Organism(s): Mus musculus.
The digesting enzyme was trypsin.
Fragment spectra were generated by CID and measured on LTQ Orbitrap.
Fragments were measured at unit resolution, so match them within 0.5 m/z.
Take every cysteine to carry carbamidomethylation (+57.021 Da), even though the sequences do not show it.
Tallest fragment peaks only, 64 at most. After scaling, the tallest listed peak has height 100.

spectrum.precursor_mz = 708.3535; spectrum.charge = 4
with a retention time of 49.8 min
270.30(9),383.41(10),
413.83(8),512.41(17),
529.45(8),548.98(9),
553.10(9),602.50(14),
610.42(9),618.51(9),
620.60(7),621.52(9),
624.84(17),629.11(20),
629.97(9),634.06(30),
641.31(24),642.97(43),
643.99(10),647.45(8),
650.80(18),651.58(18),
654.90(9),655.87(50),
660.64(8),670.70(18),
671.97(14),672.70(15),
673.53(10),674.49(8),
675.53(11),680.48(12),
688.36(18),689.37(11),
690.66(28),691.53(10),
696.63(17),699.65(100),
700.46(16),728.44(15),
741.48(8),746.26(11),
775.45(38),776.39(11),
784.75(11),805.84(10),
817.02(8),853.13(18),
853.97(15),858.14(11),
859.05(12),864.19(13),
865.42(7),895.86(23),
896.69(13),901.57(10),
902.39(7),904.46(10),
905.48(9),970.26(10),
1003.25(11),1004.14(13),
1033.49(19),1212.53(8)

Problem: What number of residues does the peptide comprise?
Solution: Number of residues: 24.

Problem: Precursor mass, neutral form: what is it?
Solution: The value is 2829.385 Da, the product of (m/z − 1.00728) and 4.

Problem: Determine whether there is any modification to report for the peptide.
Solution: None to report.

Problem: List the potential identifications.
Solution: KQQGYSTVSHFNIVHYDCHLAAVR (confidence 0.99)

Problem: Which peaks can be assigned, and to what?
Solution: 413.83: y7(2+), 512.41: y5-NH3, 529.45: y5, 621.52: y10(2+), 680.48: b12-H2O(2+) or y17(3+), 746.26: b13(2+), 775.45: b7-H2O or y13-H2O(2+), 784.75: y13(2+), 858.14: y14(2+), 859.05: y22(3+), 864.19: b15(2+), 970.26: y16(2+), 1003.25: b17(2+)

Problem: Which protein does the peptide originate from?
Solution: E3 ubiquitin-protein ligase UBR4 (Ubr4, A2AN08), residues 4870 to 4893.

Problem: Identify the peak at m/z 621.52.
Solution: The identity of the m/z 621.52 peak is y10(2+): the last 10 residues (HYDCHLAAVR), charge 2+.